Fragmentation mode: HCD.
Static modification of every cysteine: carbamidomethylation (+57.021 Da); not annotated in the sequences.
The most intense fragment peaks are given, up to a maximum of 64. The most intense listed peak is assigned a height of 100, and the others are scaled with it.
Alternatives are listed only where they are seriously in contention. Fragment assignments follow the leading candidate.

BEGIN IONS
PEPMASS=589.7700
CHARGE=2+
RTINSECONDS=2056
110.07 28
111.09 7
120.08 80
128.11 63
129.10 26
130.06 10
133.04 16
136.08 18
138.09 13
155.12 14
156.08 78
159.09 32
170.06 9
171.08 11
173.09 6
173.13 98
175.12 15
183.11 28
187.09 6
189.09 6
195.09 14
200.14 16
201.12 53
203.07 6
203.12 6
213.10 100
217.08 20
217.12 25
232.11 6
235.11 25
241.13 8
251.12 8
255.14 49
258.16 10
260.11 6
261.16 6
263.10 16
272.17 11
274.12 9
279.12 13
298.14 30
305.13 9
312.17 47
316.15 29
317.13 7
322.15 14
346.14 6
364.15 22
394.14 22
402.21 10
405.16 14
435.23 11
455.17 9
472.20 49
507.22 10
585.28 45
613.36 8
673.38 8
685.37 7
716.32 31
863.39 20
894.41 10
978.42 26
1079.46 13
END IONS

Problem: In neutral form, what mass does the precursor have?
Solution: Applying (m/z − 1.00728) × 2 yields 1177.525 Da.

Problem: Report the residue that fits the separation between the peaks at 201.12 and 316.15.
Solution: The separation is 115.03, consistent with aspartate (D) at residue mass 115.03.

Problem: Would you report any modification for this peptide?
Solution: The answer is no.

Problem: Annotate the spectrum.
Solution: 156.08: y1, 213.10: y2, 312.17: y3, 472.20: y4, 585.28: y5, 716.32: y6, 863.39: y7, 978.42: y8, 1079.46: y9, 201.12: b2, 316.15: b3, 195.09: y2-H2O, 183.11: b2-H2O, 298.14: b3-H2O, 173.13: a2, 189.09: internal TD-CO, 217.08: internal TD, 232.11: internal CV-CO, 235.11: internal DF-CO, 251.12: internal FM-CO, 260.11: internal CV, 263.10: internal DF, 274.12: internal LC, 279.12: internal FM, 317.13: internal CVG, 346.14: internal TDF-H2O, 364.15: internal TDF, 394.14: internal DFM, 405.16: internal MLC, 507.22: internal DFML, 110.07: Imm-H, 120.08: Imm-F, 133.04: Imm-C(cam)

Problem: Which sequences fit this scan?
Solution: VTDFMLCVGH
P(correct): 0.99
Also possible: none close